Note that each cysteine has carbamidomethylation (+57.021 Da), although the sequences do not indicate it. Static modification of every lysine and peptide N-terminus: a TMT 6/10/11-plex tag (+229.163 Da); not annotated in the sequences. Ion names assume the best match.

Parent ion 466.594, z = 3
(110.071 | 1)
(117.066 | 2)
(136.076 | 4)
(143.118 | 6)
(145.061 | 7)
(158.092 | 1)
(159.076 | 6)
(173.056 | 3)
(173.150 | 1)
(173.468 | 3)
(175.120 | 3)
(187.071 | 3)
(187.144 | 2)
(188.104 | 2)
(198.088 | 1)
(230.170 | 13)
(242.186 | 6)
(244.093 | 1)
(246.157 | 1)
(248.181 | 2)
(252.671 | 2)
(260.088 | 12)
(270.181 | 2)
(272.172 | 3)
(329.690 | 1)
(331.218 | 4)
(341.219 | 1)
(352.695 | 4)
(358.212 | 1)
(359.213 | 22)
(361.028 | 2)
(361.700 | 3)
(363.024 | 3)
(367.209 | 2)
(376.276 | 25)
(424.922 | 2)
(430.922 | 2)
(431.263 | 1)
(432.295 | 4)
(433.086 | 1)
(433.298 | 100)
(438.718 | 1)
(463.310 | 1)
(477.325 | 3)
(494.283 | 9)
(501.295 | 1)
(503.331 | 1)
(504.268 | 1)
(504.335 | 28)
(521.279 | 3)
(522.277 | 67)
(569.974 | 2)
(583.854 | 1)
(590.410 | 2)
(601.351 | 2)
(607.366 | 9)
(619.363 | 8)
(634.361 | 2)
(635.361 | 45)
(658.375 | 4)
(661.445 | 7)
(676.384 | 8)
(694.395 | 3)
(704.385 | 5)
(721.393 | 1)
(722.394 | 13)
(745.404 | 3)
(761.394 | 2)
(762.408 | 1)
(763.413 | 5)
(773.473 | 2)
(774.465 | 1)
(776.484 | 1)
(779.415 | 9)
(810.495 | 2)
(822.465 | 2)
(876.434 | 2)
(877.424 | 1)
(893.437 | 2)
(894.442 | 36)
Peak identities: 376.276 = y1 +K | 433.298 = y2 +G | 504.335 = y3 +A | 252.671 = y3^2+ | 619.363 = y4 +D | 676.384 = y5 +G | 763.413 = y6 +S | 359.213 = b1 +E | 522.277 = b2 +Y | 635.361 = b3 +L | 722.394 = b4 +S | 779.415 = b5 +G | 894.442 = b6 +D | 601.351 = y4-H2O | 658.375 = y5-H2O | 329.690 = y5-H2O^2+ | 745.404 = y6-H2O | 504.268 = b2-H2O | 704.385 = b4-H2O | 876.434 = b6-H2O | 331.218 = a1 | 494.283 = a2 | 607.366 = a3 | 694.395 = a4 | 117.066 = internal-SG-CO | 145.061 = internal-SG | 159.076 = internal-DA-CO | 173.056 = internal-GD | 187.071 = internal-DA | 244.093 = internal-GDA | 260.088 = internal-SGD | 136.076 = Y immonium | 230.170 = intact tag
Top candidate: EYLSGDAGK
Certainty: 0.99
Chemical formula: C56[13C]8H102N12[15N]2O20; Calculated mass: 1396.7604 Da; Share of listed intensity explained: 82%; Bonds covered: 8 of 8; Protein match: Uncharacterized protein (CHLRE_10g456600v5, A0A2K3DBL0); Species: Chlamydomonas reinhardtii; Observed mass: 1396.760 Da

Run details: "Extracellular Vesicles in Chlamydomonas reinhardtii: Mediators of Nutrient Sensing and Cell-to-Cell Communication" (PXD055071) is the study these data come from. Sample species: Chlamydomonas reinhardtii. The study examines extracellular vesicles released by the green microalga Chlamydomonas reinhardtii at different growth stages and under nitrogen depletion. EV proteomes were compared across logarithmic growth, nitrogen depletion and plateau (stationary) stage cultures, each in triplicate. Digest: trypsin. Instrument: Orbitrap Fusion (fragmentation by HCD).